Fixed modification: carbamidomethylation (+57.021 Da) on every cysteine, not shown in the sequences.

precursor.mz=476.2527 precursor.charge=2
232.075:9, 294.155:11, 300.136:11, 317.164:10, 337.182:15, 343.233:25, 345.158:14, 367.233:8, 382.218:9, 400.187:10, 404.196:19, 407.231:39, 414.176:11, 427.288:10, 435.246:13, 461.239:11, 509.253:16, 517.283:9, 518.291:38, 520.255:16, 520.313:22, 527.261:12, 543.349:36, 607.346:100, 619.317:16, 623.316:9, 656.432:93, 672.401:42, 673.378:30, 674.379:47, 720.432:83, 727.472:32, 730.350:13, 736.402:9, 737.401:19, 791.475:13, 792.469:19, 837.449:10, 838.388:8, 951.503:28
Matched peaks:
mz,ion
407.231,y3 +LM(+15.99)K
520.313,y4 +I
607.346,y5 +S
720.432,y6 +I
791.475,y7 +A
232.075,b2 +CA
345.158,b3 +I
343.233,y3-CH4SO
543.349,y5-CH4SO
656.432,y6-CH4SO
727.472,y7-CH4SO
414.176,b4-H2O
527.261,b5-H2O
317.164,a3
951.503,prec
427.288,int. ISIL
461.239,int. SILM(+15.99)
First choice: CAISILM(+15.99)K, probability 0.99
PTMs: oxidation on M7 | Chemical formula: C40H74N10O12S2 | Cleavages seen: 5 of 7 | Organism: Mus musculus | Neutral mass: 950.491 Da | Cleavage: one end was not made by the enzyme | Residues the ladder does not order: L6-K8

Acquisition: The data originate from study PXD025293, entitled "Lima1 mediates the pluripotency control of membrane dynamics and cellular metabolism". The origin of the sample is Mus musculus. Sample details: treatment: proximity-dependent biotinylation of Lima1 interactors; extract: anti-biotin antibody enrichment of biotinylated peptides. Enzyme: trypsin. Instrument = timsTOF Pro. Where isotope peaks gave a fragment's charge, it was converted to its singly charged m/z.